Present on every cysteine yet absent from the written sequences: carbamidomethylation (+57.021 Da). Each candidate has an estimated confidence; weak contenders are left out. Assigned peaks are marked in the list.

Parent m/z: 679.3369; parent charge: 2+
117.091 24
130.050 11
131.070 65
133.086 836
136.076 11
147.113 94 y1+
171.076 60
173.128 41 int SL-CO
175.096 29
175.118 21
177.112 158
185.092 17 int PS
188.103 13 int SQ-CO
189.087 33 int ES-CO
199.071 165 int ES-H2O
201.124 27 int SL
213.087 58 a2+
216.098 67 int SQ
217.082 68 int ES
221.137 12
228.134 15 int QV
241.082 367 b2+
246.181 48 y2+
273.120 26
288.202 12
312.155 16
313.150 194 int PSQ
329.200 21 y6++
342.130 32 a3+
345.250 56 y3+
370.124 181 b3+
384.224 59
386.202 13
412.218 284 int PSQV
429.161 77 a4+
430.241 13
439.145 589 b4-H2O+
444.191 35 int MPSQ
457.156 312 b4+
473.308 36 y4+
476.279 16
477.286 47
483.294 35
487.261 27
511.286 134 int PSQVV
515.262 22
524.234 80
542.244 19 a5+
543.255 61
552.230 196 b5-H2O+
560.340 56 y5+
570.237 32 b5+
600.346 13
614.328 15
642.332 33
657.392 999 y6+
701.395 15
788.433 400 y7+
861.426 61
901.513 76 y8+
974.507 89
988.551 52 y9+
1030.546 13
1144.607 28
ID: [Gln->pyro-Glu]-QEESLMPSQVVK
Confidence: very high, 99%
Mods: cyclisation to pyroglutamate on the N-terminus; Calculated monoisotopic mass: 1356.6595 Da; Bonds covered: 10 of 11; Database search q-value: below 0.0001; From protein: EH domain-containing protein 1 (EHD1, Q9H4M9); Position in protein: 399-410; Neutral mass: 1356.659 Da

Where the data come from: Sample: Homo sapiens. The study asks how LAMP2A, whose levels decline with aging, affects endosomal maturation, the protein content of endosomes and the exosome pathway in retinal pigment epithelial cells. Wild-type and knockout ARPE-19 cells were compared by label-free proteomics of small extracellular vesicles, early endosomes and late endosomes. The digestion used trypsin. Data were collected on Q Exactive HF.